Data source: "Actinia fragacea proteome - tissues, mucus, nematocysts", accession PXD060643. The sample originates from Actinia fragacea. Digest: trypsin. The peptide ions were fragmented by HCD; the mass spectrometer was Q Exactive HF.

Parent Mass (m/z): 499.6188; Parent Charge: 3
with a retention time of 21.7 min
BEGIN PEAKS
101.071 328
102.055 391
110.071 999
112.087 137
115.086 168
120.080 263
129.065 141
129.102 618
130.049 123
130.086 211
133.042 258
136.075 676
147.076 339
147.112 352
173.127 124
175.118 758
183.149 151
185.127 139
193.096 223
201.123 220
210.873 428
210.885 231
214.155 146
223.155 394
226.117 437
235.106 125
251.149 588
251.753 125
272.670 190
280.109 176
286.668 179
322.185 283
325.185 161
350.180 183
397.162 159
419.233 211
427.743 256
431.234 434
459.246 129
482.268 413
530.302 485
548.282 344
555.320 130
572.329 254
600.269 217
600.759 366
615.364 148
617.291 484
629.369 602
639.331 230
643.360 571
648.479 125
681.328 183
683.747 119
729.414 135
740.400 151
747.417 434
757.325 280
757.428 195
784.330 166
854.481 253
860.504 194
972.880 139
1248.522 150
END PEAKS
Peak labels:
  175.118 y1
  431.234 y4
  530.302 y5
  629.369 y6
  757.428 y7
  854.481 y8
  427.743 y8++
  555.320 y11++
  251.149 b2
  459.246 b4
  572.329 b5
  286.668 b5++
  643.360 b6
  322.185 b6++
  740.400 y7-NH3
  419.233 y8-NH3++
  223.155 a2
  325.185 internal-PQV
  101.071 Imm-Q
  110.071 Imm-H
  112.087 Imm-R-NH3
Leading candidate: HIHALAPQVVNAAR
Est. probability: 0.99
Theoretical neutral mass: 1495.8372 Da
Cleavages seen: 10 of 13
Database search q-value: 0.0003
Neutral mass: 1495.835 Da
Order taken from the database: H1-I2, N11-A13